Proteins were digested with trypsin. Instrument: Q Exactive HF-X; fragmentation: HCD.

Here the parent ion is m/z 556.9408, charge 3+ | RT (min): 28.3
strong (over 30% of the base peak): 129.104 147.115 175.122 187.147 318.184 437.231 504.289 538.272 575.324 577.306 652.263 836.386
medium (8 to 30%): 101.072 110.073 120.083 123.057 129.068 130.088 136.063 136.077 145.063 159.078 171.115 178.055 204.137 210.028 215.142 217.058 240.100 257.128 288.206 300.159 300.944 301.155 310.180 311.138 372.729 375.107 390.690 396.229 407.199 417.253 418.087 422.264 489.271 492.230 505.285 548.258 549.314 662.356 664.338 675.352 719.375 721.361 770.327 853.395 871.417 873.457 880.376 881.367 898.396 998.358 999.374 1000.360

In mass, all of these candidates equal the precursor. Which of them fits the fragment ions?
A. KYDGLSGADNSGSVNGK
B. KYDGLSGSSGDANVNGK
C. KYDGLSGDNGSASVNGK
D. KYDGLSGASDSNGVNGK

The answer is C. How many b and y ions match? 8 for A, 8 for B, 12 for C and 9 for D.

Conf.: very strong, 99%
Fragment ions:
m/z 129.104: y(1)-H2O
m/z 130.088: y(1)-NH3
m/z 136.077: immonium Y
m/z 147.115: y(1)
m/z 204.137: y(2)
m/z 301.155: y(3)-NH3
m/z 318.184: y(3)
m/z 407.199: b(3)
m/z 417.253: y(4)
m/z 504.289: y(5)
m/z 549.314: a(5)
m/z 575.324: y(6)
m/z 577.306: b(5)
m/z 662.356: y(7)
m/z 664.338: b(6)
m/z 719.375: y(8)
m/z 721.361: b(7)
m/z 836.386: b(8)